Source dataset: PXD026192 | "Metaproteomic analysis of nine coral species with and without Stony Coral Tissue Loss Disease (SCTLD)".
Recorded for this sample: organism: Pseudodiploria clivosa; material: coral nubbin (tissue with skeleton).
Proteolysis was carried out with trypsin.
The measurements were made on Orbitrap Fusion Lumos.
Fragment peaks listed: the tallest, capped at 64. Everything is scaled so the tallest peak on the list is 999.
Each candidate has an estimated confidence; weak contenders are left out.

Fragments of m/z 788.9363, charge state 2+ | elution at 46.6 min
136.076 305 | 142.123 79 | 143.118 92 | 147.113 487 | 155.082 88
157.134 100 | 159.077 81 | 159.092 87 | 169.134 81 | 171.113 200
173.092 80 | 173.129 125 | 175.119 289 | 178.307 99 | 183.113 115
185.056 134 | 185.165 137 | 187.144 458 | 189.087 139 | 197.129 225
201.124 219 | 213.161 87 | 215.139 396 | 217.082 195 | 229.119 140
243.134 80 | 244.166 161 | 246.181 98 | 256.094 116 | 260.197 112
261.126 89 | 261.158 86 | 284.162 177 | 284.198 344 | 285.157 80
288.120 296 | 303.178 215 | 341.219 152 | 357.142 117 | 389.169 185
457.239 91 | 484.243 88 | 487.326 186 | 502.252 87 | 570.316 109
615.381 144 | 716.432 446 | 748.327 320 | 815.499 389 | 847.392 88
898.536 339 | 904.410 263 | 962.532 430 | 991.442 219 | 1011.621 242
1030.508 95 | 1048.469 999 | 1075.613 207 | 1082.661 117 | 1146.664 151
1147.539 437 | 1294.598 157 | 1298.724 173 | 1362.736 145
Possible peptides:
* ITSEALM[Oxidation]VTQQLVK - 99%
PTMs: oxidation on M7; Molecular formula: C68H121N17O23S; Theoretical neutral mass: 1575.8542 Da; Intensity explained: 45%; Bond coverage: 10 of 13; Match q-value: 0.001; Measured neutral mass: 1575.858 Da; Order not fixed by the main ion series: I1-T2, S3-E4, Q11-L12
What each peak is:
136.076 305 = ? | 142.123 79 = ? | 143.118 92 = ? | 147.113 487 = y_1 | 155.082 88 = ?
157.134 100 = ? | 159.077 81 = ? | 159.092 87 = ? | 169.134 81 = ? | 171.113 200 = ?
173.092 80 = ? | 173.129 125 = ? | 175.119 289 = ? | 178.307 99 = ? | 183.113 115 = ?
185.056 134 = ? | 185.165 137 = ? | 187.144 458 = a_2 | 189.087 139 = ? | 197.129 225 = b_2-H2O
201.124 219 = ? | 213.161 87 = ? | 215.139 396 = b_2 | 217.082 195 = ? | 229.119 140 = ?
243.134 80 = ? | 244.166 161 = ? | 246.181 98 = y_2 | 256.094 116 = ? | 260.197 112 = ?
261.126 89 = ? | 261.158 86 = ? | 284.162 177 = b_3-H2O | 284.198 344 = ? | 285.157 80 = ?
288.120 296 = internal SEA | 303.178 215 = ? | 341.219 152 = internal QLV | 357.142 117 = ? | 389.169 185 = internal TSEA
457.239 91 = internal VTQQ | 484.243 88 = b_5-H2O | 487.326 186 = y_4 | 502.252 87 = b_5 | 570.316 109 = ?
615.381 144 = y_5 | 716.432 446 = y_6 | 748.327 320 = ? | 815.499 389 = y_7 | 847.392 88 = ?
898.536 339 = y_8-CH4SO | 904.410 263 = ? | 962.532 430 = y_8 | 991.442 219 = ? | 1011.621 242 = y_9-CH4SO
1030.508 95 = ? | 1048.469 999 = ? | 1075.613 207 = y_9 | 1082.661 117 = y_10-CH4SO | 1146.664 151 = y_10
1147.539 437 = ? | 1294.598 157 = ? | 1298.724 173 = y_12-CH4SO | 1362.736 145 = y_12
Further peaks fit a co-eluting peptide: GLLFVGSGVSGGEDGAR (2+), giving b_2 171.113, y_1 175.119, b_3 284.198, y_3 303.178, y_8 748.327, y_9 847.392, y_10 904.410, y_11 991.442, y_12 1048.469, y_13 1147.539, y_14 1294.598